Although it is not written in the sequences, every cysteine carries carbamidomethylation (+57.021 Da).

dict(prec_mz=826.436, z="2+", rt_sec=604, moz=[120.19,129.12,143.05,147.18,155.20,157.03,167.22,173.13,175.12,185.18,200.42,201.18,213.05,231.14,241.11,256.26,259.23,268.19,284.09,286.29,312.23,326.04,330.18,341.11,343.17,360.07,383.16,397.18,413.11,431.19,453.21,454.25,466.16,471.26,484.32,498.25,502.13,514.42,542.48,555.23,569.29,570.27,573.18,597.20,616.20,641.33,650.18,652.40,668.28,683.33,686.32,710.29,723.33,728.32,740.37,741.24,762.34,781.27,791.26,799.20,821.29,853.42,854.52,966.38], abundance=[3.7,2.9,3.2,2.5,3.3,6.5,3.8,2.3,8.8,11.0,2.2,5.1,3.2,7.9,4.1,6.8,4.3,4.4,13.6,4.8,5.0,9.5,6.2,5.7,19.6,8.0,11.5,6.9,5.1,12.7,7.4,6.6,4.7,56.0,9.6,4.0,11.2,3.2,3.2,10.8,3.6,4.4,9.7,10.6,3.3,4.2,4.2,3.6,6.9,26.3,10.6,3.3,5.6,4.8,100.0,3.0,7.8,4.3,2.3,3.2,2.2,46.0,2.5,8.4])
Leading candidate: IATEEAALLGPDQPAR
Assignment confidence: secure, 99%
Molecular formula: C71H118N20O25; Calculated monoisotopic mass: 1650.8577 Da; Explained intensity: 60%; Bond coverage: 10 of 15; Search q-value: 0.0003
Annotation: b2-H2O at 167.22, y1 at 175.12, b2 at 185.18, b3-H2O at 268.19, b3 at 286.29, y3 at 343.17, b4-H2O at 397.18, y4-H2O at 453.21, y4 at 471.26, y11^2+ at 555.23, y5-NH3 at 569.29, b6-H2O at 597.20, b7-H2O at 668.28, y6 at 683.33, b7 at 686.32, y7-NH3 at 723.33, y7 at 740.37, y7 iso1 at 741.24, y8 at 853.42, y8 iso1 at 854.52, y9 at 966.38

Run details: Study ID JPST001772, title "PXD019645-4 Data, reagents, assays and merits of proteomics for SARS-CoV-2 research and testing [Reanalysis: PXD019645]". Protein cleavage by trypsin. Tandem mass spectra were obtained on Orbitrap Fusion Lumos. The fragment scans are low resolution (about ±0.5 m/z).